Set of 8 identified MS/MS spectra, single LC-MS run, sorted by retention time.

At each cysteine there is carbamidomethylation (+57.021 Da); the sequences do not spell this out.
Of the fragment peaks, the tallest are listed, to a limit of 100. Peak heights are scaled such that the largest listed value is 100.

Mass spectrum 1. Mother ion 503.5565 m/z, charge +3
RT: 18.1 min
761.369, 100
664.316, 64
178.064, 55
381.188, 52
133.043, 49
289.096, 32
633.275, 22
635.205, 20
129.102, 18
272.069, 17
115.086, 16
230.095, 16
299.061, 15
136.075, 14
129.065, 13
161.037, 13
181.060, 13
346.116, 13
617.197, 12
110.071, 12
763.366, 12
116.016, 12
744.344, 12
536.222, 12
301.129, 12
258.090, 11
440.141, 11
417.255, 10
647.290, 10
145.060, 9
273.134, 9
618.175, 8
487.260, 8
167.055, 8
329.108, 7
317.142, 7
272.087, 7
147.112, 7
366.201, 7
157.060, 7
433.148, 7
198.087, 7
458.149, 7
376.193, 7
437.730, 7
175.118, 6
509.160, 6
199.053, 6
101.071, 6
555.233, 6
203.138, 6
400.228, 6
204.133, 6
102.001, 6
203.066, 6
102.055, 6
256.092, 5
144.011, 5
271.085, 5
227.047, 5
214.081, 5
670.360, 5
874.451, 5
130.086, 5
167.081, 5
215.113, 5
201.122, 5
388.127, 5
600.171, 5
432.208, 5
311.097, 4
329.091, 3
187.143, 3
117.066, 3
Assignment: CQGSSDLPCSGRGK
Estimated probability: 0.99
Could also be: none in contention
Peaks accounted for: {"101.071": "imm. Q", "117.066": "internal-GS-CO", "129.102": "y1-H2O", "130.086": "y1-NH3", "133.043": "a1", "145.060": "internal-GS", "147.112": "y1", "203.066": "internal-SD", "204.133": "y2", "230.095": "internal-PC-CO", "258.090": "internal-PC", "271.085": "b2-H2O", "272.069": "b2-NH3", "289.096": "b2", "329.091": "b3-NH3", "346.116": "b3", "381.188": "y7++", "400.228": "y4-NH3", "417.255": "y4", "433.148": "b4", "437.730": "y8++", "487.260": "y5-NH3", "617.197": "b6-H2O", "618.175": "b6-NH3", "635.205": "b6", "647.290": "y6-NH3", "664.316": "y6", "744.344": "y7-NH3", "761.369": "y7", "874.451": "y8"}

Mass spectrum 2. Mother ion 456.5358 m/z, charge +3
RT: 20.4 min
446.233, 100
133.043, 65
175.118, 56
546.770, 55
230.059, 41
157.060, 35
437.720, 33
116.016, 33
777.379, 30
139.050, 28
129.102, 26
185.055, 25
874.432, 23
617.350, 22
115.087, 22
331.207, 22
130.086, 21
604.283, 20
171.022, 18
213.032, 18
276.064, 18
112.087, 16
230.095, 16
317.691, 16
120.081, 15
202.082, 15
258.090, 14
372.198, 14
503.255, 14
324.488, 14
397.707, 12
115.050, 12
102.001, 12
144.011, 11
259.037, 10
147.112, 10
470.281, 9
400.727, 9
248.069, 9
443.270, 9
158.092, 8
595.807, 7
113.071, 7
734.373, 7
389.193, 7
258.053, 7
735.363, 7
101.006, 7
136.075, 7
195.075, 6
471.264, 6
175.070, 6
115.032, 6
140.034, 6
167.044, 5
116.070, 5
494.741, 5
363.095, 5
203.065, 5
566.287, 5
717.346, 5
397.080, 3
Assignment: CDSNPCFRGVR
Estimated probability: 0.99
Could also be: none in contention
Peaks accounted for: {"112.087": "imm. R-NH3", "120.081": "imm. F", "133.043": "a1", "158.092": "y1-NH3", "175.070": "internal-DS-CO", "175.118": "y1", "185.055": "internal-DS-H2O", "202.082": "internal-SN", "203.065": "internal-DS", "230.095": "internal-PC-CO", "248.069": "a2", "258.053": "b2-H2O", "258.090": "internal-PC", "276.064": "b2", "317.691": "y5++", "331.207": "y3", "363.095": "b3", "389.193": "y6-NH3++", "397.707": "y6++", "437.720": "y7-NH3++", "446.233": "y7++", "470.281": "y4-NH3", "494.741": "y8-NH3++", "503.255": "y8++", "546.770": "y9++", "604.283": "y10++", "617.350": "y5-NH3", "717.346": "internal-PCFRGV", "777.379": "y6-NH3", "874.432": "y7-NH3"}

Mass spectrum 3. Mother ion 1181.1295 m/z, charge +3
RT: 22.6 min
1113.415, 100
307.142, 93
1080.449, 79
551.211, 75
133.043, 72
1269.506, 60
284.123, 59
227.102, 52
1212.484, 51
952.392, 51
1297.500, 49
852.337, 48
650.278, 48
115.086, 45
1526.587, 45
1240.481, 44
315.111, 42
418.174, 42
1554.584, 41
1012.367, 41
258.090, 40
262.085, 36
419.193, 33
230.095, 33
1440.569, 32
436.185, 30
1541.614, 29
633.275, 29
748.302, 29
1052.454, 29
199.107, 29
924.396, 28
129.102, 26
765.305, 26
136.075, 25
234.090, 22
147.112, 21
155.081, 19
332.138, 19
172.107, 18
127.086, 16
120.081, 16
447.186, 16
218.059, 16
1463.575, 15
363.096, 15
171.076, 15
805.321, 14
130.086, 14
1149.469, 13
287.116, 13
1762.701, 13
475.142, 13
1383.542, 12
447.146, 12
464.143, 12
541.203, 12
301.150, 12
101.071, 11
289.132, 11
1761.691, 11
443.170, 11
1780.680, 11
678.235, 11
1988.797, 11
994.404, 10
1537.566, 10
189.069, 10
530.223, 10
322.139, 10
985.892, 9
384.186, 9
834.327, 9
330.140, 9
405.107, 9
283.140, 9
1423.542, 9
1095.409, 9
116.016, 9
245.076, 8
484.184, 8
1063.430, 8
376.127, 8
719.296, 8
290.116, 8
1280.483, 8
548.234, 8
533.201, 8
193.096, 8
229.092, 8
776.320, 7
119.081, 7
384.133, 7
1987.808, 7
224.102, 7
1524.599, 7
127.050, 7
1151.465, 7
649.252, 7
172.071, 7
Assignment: CTNTRDGFQCGPCPEGYTGNGVTCSDVDECK
Estimated probability: 0.99
Could also be: none in contention
Peaks accounted for: {"101.071": "imm. Q", "120.081": "imm. F", "127.086": "internal-GP-CO", "129.102": "y1-H2O", "130.086": "y1-NH3", "133.043": "a1", "136.075": "imm. Y", "147.112": "y1", "155.081": "internal-GP", "172.071": "internal-GN", "199.107": "internal-PE-CO", "218.059": "internal-CG", "227.102": "internal-PE", "229.092": "internal-GNG", "230.095": "internal-PC-CO", "234.090": "a2", "245.076": "internal-DE", "258.090": "internal-PC", "262.085": "b2", "284.123": "internal-PEG", "289.132": "y2-H2O", "290.116": "y2-NH3", "307.142": "y2", "315.111": "internal-CGP", "322.139": "internal-GYT", "330.140": "internal-TGNG", "363.096": "internal-CSD", "376.127": "b3", "405.107": "internal-DEC", "418.174": "y3-H2O", "436.185": "y3", "443.170": "internal-QCGP", "447.186": "internal-PEGY", "464.143": "internal-TCSD", "475.142": "internal-CGPC", "484.184": "internal-PCPE", "533.201": "y4-H2O", "541.203": "internal-PCPEG", "548.234": "internal-PEGYT", "551.211": "y4", "633.275": "b5", "649.252": "b11++", "650.278": "y5", "748.302": "b6", "765.305": "y6", "805.321": "b7", "834.327": "y7-H2O", "852.337": "y7", "924.396": "a8", "952.392": "b8", "985.892": "y18-NH3++", "994.404": "y18++", "1012.367": "y8", "1052.454": "a9", "1063.430": "b9-NH3", "1080.449": "b9", "1095.409": "y9-H2O", "1113.415": "y9", "1212.484": "y10", "1240.481": "b10", "1269.506": "y11", "1280.483": "b11-NH3", "1297.500": "b11", "1383.542": "y12", "1423.542": "y13-NH3", "1440.569": "y13", "1524.599": "y14-NH3", "1526.587": "a13", "1537.566": "b13-NH3", "1541.614": "y14", "1554.584": "b13", "1761.691": "y16", "1762.701": "y16 iso1", "1780.680": "b15", "1987.808": "y18", "1988.797": "y18 iso1"}

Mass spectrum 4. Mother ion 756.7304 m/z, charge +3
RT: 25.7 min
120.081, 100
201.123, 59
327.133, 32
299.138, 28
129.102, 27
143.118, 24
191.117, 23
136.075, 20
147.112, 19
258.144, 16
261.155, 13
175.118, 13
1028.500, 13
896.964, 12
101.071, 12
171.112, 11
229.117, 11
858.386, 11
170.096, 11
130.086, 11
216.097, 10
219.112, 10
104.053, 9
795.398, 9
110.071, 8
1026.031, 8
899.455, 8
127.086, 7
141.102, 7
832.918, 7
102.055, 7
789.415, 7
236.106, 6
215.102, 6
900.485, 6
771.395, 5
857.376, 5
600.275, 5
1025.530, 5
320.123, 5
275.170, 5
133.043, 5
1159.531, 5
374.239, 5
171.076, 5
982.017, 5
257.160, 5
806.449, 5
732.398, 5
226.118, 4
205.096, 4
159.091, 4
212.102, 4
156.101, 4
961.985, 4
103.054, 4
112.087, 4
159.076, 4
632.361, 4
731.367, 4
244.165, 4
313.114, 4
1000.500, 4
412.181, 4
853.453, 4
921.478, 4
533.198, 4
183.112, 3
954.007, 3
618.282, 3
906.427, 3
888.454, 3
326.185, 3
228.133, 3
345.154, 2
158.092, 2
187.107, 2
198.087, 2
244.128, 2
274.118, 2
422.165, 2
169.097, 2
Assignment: AFSGLSQNAESVELRTFQRK
Estimated probability: 0.85
Could also be: none in contention
Peaks accounted for: {"101.071": "imm. Q", "102.055": "imm. E", "112.087": "imm. R-NH3", "120.081": "imm. F", "129.102": "y1-H2O", "130.086": "y1-NH3", "147.112": "y1", "191.117": "a2", "219.112": "b2", "258.144": "internal-SGL", "345.154": "b4-H2O", "632.361": "y10++", "732.398": "y12++", "789.415": "y13++", "795.398": "b15++", "853.453": "y14++", "888.454": "y15-NH3++", "896.964": "y15++", "982.017": "y17++", "1025.530": "y18++", "1026.031": "y18++ iso1"}

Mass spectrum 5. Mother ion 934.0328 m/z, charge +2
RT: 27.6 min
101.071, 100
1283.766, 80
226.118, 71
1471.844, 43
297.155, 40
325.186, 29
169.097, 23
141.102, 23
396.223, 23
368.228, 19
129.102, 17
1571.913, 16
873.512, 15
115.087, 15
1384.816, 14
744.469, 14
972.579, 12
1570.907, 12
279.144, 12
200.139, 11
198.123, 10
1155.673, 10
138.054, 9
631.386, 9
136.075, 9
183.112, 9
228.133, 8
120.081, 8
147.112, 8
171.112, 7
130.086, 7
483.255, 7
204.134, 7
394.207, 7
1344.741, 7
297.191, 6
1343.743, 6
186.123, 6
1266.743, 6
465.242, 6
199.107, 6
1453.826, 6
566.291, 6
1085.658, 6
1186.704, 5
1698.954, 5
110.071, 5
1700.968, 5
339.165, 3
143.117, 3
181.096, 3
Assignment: APQVSTPTLVEIGRTLGK
Estimated probability: 0.99
Could also be: none in contention
Peaks accounted for: {"101.071": "imm. Q", "129.102": "y1-H2O", "130.086": "y1-NH3", "141.102": "a2", "143.117": "internal-IG-CO", "147.112": "y1", "169.097": "b2", "171.112": "internal-IG", "181.096": "internal-TP-H2O", "186.123": "y2-H2O", "198.123": "internal-PQ-CO", "199.107": "internal-TP", "200.139": "internal-QV-CO", "204.134": "y2", "226.118": "internal-PQ", "228.133": "internal-QV", "279.144": "b3-H2O", "297.155": "b3", "325.186": "internal-PQV", "368.228": "a4", "396.223": "b4", "465.242": "b5-H2O", "483.255": "b5", "566.291": "b6-H2O", "631.386": "y6", "744.469": "y7", "873.512": "y8", "972.579": "y9", "1085.658": "y10", "1186.704": "y11", "1266.743": "y12-NH3", "1283.766": "y12", "1384.816": "y13", "1453.826": "y14-H2O", "1471.844": "y14", "1570.907": "y15", "1571.913": "y15 iso1", "1698.954": "y16"}

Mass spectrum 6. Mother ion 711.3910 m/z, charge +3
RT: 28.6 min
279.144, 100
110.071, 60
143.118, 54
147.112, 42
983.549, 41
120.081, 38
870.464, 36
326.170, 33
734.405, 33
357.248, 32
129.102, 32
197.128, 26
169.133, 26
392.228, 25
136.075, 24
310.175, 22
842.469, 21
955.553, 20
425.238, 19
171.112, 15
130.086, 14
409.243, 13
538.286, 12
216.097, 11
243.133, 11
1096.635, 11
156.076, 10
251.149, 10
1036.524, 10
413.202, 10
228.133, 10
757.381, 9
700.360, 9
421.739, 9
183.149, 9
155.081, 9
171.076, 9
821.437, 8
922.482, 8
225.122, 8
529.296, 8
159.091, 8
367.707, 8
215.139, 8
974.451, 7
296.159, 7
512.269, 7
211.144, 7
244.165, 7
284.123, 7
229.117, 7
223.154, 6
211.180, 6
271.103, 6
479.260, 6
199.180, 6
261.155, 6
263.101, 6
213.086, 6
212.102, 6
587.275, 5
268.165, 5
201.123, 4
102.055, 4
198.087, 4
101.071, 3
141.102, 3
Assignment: GIIDDRSLIINTSPVEVYK
Estimated probability: 0.99
Could also be: none in contention
Peaks accounted for: {"102.055": "imm. E", "129.102": "y1-H2O", "130.086": "y1-NH3", "136.075": "imm. Y", "143.118": "a2", "147.112": "y1", "171.112": "b2", "310.175": "y2", "326.170": "internal-PVE", "367.707": "y6++", "409.243": "y3", "413.202": "internal-SPVE", "425.238": "internal-PVEV", "538.286": "y4", "734.405": "y6", "757.381": "b7", "821.437": "y7", "842.469": "a8", "870.464": "b8", "922.482": "y8", "955.553": "a9", "983.549": "b9", "1036.524": "y9", "1096.635": "b10"}

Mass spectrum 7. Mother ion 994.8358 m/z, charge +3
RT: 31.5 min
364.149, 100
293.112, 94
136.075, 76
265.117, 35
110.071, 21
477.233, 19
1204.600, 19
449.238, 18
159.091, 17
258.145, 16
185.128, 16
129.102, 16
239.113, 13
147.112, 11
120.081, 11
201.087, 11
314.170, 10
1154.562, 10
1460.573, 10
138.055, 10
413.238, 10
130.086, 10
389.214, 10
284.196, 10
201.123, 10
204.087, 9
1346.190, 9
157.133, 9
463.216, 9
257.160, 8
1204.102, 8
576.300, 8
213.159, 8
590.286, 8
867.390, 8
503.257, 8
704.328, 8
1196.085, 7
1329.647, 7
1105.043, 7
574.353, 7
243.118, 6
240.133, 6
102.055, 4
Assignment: YEALVVTHESTIRFLQDIYNSNNQK
Estimated probability: 0.90
Could also be: none in contention
Peaks accounted for: {"102.055": "imm. E", "110.071": "imm. H", "120.081": "imm. F", "129.102": "y1-H2O", "130.086": "y1-NH3", "136.075": "imm. Y", "147.112": "y1", "157.133": "internal-AL-CO", "185.128": "internal-AL", "201.087": "internal-EA", "201.123": "internal-VT", "213.159": "internal-LV", "239.113": "internal-TH", "257.160": "y2-H2O", "258.145": "y2-NH3", "265.117": "a2", "284.196": "internal-ALV", "293.112": "b2", "314.170": "internal-EAL", "364.149": "b3", "389.214": "y3", "413.238": "internal-EALV", "449.238": "a4", "477.233": "b4", "503.257": "y4", "576.300": "b5", "590.286": "y5", "704.328": "y6", "867.390": "y7", "1154.562": "y19++", "1204.102": "y20++", "1204.600": "y20++ iso1"}

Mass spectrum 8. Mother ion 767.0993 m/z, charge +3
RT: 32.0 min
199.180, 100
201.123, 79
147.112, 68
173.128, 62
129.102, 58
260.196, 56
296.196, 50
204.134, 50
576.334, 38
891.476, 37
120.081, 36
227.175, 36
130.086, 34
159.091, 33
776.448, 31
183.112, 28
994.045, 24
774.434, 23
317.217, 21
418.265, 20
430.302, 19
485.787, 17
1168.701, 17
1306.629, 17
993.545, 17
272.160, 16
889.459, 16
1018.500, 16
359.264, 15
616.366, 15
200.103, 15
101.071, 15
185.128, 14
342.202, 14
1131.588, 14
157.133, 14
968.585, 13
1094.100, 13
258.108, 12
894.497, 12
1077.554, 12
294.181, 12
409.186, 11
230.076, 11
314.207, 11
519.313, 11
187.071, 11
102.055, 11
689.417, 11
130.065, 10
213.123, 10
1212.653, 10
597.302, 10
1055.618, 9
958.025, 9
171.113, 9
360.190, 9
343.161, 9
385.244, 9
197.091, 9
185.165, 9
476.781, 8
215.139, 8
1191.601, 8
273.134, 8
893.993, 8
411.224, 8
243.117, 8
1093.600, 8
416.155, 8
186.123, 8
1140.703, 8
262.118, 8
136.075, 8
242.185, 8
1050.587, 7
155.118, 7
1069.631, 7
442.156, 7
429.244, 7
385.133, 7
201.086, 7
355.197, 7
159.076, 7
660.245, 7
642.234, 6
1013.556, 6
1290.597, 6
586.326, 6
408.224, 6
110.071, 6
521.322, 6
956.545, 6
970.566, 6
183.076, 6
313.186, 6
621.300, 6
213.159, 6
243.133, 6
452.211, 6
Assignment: ISLAQSLTRVVIEDGTGEAVLK
Estimated probability: 0.99
Could also be: none in contention
Peaks accounted for: {"101.071": "imm. Q", "102.055": "imm. E", "129.102": "y1-H2O", "130.086": "y1-NH3", "147.112": "y1", "173.128": "a2", "183.112": "b2-H2O", "201.123": "b2", "242.185": "y2-H2O", "258.108": "internal-GEA", "260.196": "y2", "272.160": "internal-SLA", "296.196": "b3-H2O", "313.186": "internal-LAQ", "314.207": "b3", "359.264": "y3", "385.244": "b4", "430.302": "y4", "476.781": "b9-H2O++", "485.787": "b9++", "616.366": "y6", "774.434": "y8", "889.459": "y9", "893.993": "y17++", "894.497": "y17++ iso1", "958.025": "y18++", "970.566": "b9", "993.545": "y19++", "994.045": "y19++ iso1", "1018.500": "y10", "1069.631": "b10", "1093.600": "y21++", "1094.100": "y21++ iso1", "1131.588": "y11", "1140.703": "a11", "1168.701": "b11", "1212.653": "y12-H2O"}
Likely also present: LLDNWDSLGTTLGK, charge 2, m/z 766.90; its peaks: y2 204.134, b2 227.175, y3 317.217, b3 342.202, y4 418.265, y5 519.313, y6 576.334, y7 689.417, y8 776.448, y9 891.476, y10 1077.554, y11 1191.601, y12 1306.629

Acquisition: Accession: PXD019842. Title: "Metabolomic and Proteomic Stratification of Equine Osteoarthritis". Sample source (organism): Equus caballus. The sample: material: synovial fluid; extract: ProteoMiner depleted. Enzyme: trypsin. The spectra were recorded on Q Exactive.